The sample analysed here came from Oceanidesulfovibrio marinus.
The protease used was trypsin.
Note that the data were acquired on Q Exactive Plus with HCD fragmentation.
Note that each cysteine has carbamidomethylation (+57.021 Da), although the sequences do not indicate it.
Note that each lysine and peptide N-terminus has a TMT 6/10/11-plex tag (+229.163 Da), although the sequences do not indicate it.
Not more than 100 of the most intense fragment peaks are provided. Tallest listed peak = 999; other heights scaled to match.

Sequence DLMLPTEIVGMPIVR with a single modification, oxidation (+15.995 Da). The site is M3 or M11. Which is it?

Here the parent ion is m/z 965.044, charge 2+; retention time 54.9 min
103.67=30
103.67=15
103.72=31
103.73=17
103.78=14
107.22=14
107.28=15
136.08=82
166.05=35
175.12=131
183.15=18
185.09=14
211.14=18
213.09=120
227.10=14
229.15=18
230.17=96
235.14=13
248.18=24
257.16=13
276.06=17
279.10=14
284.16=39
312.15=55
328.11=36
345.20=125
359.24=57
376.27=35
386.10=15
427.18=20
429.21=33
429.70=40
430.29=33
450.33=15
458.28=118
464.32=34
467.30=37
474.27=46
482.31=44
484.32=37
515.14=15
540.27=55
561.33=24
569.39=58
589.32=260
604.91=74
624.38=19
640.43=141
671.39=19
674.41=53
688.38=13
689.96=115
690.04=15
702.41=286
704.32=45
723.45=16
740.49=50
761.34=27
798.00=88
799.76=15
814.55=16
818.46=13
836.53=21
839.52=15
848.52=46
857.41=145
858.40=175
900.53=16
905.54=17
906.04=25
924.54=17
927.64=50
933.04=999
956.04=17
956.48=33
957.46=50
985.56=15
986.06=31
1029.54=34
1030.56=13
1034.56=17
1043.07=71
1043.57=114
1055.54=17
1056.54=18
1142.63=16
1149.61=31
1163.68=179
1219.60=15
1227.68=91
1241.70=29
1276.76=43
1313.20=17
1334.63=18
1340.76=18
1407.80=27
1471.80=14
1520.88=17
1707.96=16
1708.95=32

The modification resides on M11; written in full, DLMLPTEIVGM(+15.99)PIVR. What is seen for b3 at 589.32, b4 at 702.41 and y11 at 1227.68 fits M11 and does not fit M3.

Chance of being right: 99%
Fragment ions: y1 = 175.12; y4 = 484.32; y6 = 688.38; y8 = 900.53; y11 = 1227.68; y12 = 1340.76; y13 = 1471.80; b1 = 345.20; b2 = 458.28; b3 = 589.32; b4 = 702.41; b7 = 1029.54; b8 = 1142.63; b9 = 1241.70; y2-NH3 = 257.16; y4-NH3 = 467.30; y6-CH4SO = 624.38; y7-CH4SO = 723.45; y8-CH4SO = 836.53; y11-CH4SO = 1163.68; y12-CH4SO = 1276.76; y13-CH4SO = 1407.80; y14-CH4SO = 1520.88; a2 = 430.29; a3 = 561.33; a4 = 674.41; prec-CH4SO^2+ = 933.04; prec-H2O^2+ = 956.04; intact tag = 230.17